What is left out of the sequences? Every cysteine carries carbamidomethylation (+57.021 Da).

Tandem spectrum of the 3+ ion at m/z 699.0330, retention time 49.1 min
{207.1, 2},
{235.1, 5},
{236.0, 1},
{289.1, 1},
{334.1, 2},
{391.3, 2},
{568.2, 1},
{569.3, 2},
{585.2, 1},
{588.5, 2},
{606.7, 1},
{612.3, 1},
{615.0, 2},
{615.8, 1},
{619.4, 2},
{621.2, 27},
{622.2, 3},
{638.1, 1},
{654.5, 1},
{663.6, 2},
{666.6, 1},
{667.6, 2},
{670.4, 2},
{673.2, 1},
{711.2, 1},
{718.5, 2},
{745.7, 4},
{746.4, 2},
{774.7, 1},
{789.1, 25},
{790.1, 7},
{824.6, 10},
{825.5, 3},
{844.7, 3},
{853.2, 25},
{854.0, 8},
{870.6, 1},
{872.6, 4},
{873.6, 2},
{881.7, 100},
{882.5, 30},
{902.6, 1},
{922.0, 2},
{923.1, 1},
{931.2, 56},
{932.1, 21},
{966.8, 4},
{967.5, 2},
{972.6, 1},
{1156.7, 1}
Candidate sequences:
1. YAVGGASNTVCLLAVSAEGKK: 0.99
Elemental formula: C90H151N25O30S; Monoisotopic mass: 2094.0779 Da; Mass error: -0.4 ppm; Explained intensity: 68%; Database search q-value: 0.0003; Protein match: Uncharacterized protein (TCDM_08541, V5BGQ4); Position in protein: 181-201; Protein's organism: Trypanosoma cruzi; Measured neutral mass: 2094.077 Da; Residues whose order the peaks leave open: Y1-A2, N8-K21
What each peak is: 235.1 (b2) | 391.3 (b4) | 569.3 (y17(3+)) | 621.2 (y19(3+)) | 745.7 (y14(2+)) | 789.1 (y15(2+)) | 824.6 (y16(2+)) | 853.2 (y17(2+)) | 872.6 (y18-H2O(2+)) | 881.7 (y18(2+)) | 931.2 (y19(2+))

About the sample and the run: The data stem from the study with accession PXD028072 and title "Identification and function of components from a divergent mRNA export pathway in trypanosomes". The biological material was derived from Trypanosoma cruzi Dm28c. Experimental condition: strain: Dm28c; treatment: pull-down bait TcSub2. Proteins were cut into peptides with trypsin. Measurements were performed with LTQ Orbitrap XL ETD as the instrument. Expect fragment mass errors of up to 0.5 m/z.